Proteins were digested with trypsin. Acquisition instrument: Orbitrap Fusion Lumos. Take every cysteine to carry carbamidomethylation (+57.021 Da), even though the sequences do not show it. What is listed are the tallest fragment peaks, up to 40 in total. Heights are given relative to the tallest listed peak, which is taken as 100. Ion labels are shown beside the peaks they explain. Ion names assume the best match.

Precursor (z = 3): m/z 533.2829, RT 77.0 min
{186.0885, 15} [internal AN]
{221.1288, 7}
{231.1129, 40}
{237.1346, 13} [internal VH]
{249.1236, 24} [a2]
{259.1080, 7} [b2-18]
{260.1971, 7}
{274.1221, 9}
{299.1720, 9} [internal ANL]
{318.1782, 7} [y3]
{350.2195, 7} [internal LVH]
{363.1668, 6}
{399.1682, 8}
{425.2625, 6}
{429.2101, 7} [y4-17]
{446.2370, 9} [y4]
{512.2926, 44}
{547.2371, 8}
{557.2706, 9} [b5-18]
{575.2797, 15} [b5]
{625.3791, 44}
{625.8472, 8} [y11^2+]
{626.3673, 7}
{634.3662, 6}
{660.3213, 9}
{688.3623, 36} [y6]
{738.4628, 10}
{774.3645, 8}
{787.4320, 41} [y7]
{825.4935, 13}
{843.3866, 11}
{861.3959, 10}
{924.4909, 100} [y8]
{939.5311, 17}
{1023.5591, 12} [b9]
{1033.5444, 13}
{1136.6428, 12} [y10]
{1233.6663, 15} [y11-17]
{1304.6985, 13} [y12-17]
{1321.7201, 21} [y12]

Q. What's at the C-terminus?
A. K, lysine.

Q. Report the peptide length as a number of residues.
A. Peptide length = 14 residues.

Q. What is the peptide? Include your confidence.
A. EFANLVHVIEQGNK, almost certain, 99%

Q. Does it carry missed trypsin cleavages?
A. No missed sites.

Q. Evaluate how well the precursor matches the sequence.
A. The expected m/z is 533.2826, making the error +0.5 ppm.

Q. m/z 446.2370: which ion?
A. m/z 446.2370 represents y4, namely the last 4 residues (QGNK), charge 1+.

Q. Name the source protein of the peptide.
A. Vitellogenin domain-containing protein (g.43791, A0A1B6EM12, Cuerna arida), residues 129 to 142 (not unique: other genes encoding it, 2).